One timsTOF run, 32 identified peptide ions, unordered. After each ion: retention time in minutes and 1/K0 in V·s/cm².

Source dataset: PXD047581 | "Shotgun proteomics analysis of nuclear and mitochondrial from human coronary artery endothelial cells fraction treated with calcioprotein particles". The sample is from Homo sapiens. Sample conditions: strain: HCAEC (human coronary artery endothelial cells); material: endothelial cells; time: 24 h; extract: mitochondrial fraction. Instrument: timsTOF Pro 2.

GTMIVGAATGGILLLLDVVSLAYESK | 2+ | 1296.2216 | 54.7 min | 1.403
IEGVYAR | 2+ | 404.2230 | 10.7 min | 0.779
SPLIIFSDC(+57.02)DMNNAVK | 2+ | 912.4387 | 40.9 min | 1.111
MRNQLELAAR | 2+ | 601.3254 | 12.6 min | 0.914
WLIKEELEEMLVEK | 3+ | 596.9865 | 45.9 min | 0.842
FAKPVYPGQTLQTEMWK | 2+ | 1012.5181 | 32.5 min | 1.169
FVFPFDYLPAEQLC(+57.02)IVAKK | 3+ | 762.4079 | 51.2 min | 0.999
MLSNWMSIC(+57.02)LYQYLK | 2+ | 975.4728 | 51.4 min | 1.163
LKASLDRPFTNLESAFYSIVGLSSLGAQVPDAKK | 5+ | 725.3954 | 51.5 min | 0.956
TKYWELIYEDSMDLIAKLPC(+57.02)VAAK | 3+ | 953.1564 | 52.2 min | 1.129
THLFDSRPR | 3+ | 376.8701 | 8.9 min | 0.713
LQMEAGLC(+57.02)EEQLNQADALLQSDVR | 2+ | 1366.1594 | 44.7 min | 1.340
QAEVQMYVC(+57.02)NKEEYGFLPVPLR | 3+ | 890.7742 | 44.0 min | 0.962
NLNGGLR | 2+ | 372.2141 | 14.8 min | 0.720
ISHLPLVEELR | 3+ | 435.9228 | 30.3 min | 0.766
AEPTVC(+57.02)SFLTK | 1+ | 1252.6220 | 44.0 min | 1.527
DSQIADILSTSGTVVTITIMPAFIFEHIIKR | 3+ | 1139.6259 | 54.6 min | 1.213
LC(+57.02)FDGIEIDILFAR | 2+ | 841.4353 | 53.0 min | 1.060
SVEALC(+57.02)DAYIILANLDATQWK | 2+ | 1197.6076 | 53.2 min | 1.286
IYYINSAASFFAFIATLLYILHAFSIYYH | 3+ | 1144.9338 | 54.8 min | 1.153
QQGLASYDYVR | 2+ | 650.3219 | 20.4 min | 0.942
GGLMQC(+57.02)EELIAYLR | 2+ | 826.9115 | 45.1 min | 1.061
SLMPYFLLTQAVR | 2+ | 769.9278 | 50.4 min | 1.012
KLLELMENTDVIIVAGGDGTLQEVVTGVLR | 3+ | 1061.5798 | 52.8 min | 1.185
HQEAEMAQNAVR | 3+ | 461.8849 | 8.6 min | 0.775
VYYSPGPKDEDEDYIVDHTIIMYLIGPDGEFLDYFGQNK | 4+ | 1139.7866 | 53.3 min | 0.985
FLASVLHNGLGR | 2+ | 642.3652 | 26.8 min | 0.973
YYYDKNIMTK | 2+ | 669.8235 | 15.0 min | 0.970
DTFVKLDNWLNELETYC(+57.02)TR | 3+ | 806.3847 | 50.8 min | 0.926
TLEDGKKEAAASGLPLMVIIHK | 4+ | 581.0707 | 34.0 min | 0.900
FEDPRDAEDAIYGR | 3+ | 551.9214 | 24.8 min | 0.792
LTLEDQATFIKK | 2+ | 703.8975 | 24.4 min | 1.001